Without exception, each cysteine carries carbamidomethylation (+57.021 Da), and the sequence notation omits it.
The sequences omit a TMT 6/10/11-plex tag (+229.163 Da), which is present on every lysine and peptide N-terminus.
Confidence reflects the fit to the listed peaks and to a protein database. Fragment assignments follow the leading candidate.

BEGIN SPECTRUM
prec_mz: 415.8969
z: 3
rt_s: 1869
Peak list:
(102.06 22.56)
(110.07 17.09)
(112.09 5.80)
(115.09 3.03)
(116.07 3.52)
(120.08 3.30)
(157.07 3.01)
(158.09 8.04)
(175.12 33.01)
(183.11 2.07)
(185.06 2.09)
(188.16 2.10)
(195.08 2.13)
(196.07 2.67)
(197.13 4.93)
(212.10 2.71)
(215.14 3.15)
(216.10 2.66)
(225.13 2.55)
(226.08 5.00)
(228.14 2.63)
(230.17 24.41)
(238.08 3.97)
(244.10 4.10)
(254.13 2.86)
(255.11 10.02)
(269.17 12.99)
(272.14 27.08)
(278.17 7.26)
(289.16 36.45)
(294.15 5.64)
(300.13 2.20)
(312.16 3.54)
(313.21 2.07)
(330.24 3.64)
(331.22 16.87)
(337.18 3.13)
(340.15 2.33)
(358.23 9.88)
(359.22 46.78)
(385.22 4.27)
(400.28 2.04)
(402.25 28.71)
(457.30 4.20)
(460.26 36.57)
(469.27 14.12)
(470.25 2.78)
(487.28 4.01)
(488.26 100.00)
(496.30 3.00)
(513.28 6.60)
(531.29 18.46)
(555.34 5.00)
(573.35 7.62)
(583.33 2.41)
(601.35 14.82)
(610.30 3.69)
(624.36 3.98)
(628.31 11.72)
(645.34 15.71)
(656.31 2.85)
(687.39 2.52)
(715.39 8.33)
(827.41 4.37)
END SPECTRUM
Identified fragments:
ion	m/z
E immonium	102.06
R-NH3 immonium	112.09
y1-NH3	158.09
y1	175.12
NE-CO internal	216.10
NE-H2O internal	226.08
IN internal	228.14
cleaved tag	230.17
NE internal	244.10
y2-NH3	272.14
y2	289.16
a1	331.22
b1	359.22
y3-NH3	385.22
y3	402.25
a2	460.26
b2-H2O	470.25
b2	488.26
y4-H2O	513.28
y4	531.29
a3	573.35
b3-H2O	583.33
b3	601.35
y5-NH3	628.31
y5	645.34
a4	687.39
b4	715.39
b5-NH3	827.41
ID: EEINELNR
Certainty: almost certain, 99%
Modifications: only the fixed ones | Elemental formula: C49[13C]4H89N14[15N]O19 | Calculated monoisotopic mass: 1244.6564 Da | Error: +10.0 ppm | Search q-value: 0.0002 | Precursor neutral mass: 1244.669 Da | Order taken from the database: none

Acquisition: Sample conditions: organism: Mus musculus; material: skin; treatment: vehicle (propylene glycol, ethanol, water); time: 1 week; fraction: 4. Digestion of the proteins employed trypsin. Precursors were fragmented using HCD; instrument: Q Exactive.